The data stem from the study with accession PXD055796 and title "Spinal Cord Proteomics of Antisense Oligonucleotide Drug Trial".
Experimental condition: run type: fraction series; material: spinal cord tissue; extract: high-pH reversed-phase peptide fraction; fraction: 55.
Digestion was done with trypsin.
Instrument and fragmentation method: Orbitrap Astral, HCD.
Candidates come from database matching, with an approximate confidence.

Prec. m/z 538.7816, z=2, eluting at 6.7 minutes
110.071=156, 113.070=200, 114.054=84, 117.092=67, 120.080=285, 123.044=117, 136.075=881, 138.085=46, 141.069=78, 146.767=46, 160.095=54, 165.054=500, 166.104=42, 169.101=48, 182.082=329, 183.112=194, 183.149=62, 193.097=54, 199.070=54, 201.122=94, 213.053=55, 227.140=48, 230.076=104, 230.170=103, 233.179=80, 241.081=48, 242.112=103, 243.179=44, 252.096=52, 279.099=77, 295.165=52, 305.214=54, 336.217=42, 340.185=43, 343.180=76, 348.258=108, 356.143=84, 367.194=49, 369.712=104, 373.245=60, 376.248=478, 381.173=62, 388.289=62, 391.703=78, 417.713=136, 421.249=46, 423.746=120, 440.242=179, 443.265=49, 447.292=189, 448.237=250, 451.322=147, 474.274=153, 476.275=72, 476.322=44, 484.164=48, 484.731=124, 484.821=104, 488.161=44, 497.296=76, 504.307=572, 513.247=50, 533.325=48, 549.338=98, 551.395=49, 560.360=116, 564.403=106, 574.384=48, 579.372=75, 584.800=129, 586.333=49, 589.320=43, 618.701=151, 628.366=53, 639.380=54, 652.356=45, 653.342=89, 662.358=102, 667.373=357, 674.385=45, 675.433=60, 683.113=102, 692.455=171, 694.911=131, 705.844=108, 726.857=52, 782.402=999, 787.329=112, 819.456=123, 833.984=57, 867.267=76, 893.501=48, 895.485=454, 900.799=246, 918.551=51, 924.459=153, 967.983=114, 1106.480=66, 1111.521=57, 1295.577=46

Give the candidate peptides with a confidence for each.
#1 (tmtpro)-AAGYDLY - very strong, 98%

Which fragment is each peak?
136.075  imm. Y
182.082  y1
295.165  y2
305.214  whole tag
348.258  a1
376.248  b1
447.292  b2
476.322  a3
504.307  b3
639.380  a4
667.373  b4
782.402  b5
895.485  b6

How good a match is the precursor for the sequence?
The calculated value is m/z 538.7828, and the resulting error is -2.2 ppm.

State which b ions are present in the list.
b1, b2, b3, b4, b5 and b6.

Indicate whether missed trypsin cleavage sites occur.
No, none.